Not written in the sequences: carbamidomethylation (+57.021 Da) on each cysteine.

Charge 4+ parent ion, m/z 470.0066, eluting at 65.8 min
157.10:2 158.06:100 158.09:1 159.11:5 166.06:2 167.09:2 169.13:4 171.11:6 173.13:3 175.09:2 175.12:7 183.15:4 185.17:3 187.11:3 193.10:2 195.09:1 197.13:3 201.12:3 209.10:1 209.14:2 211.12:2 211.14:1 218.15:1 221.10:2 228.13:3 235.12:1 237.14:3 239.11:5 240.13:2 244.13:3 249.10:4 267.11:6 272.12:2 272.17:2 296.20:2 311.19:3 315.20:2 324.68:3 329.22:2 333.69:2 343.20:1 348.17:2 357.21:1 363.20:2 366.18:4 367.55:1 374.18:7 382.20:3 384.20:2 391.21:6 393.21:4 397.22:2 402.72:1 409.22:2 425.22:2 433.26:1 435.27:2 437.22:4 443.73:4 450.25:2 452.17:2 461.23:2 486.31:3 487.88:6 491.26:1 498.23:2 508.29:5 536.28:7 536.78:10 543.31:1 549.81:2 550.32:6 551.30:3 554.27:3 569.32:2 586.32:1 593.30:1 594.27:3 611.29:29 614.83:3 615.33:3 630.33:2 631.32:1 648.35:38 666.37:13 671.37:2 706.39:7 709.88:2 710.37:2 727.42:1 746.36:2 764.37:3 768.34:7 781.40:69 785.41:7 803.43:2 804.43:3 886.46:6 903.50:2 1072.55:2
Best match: GLEHVIGVSVTHPTFQR
Probability: 0.99
Mods: none; Chemical formula: C84H133N25O24; Monoisotopic mass: 1875.9955 Da; Mass error: +0.9 ppm; Intensity explained: 28%; Bond coverage: 12 of 16; Protein's organism: Chlamydomonas reinhardtii; Order taken from the database: G1-L2, E3-H4, S9-V10, F15-Q16
Explained peaks:
m/z 158.09: y1-NH3+
m/z 171.11: b2+
m/z 175.12: y1+
m/z 244.13: internal-GVS
m/z 324.68: y5++
m/z 343.20: internal-GVSV
m/z 348.17: internal-EHV-H2O
m/z 357.21: internal-IGVS
m/z 366.18: internal-EHV
m/z 384.20: y6-H2O++
m/z 391.21: y10+++
m/z 393.21: y6++
m/z 409.22: a4+
m/z 425.22: internal-SVTH
m/z 437.22: b4+
m/z 443.73: y7++
m/z 450.25: y3+
m/z 508.29: a5+
m/z 536.28: b5+
m/z 536.78: y9++
m/z 551.30: y4+
m/z 586.32: y10++
m/z 614.83: y11++
m/z 615.33: y11++ isotope
m/z 630.33: y5-H2O+
m/z 631.32: y5-NH3+
m/z 648.35: y5+
m/z 671.37: y12++
m/z 706.39: b7+
m/z 785.41: y6+
m/z 886.46: y7+
m/z 1072.55: y9+

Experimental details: Sample source (organism): Chlamydomonas reinhardtii. Digestion of the proteins employed trypsin. Instrument | Orbitrap Exploris 480.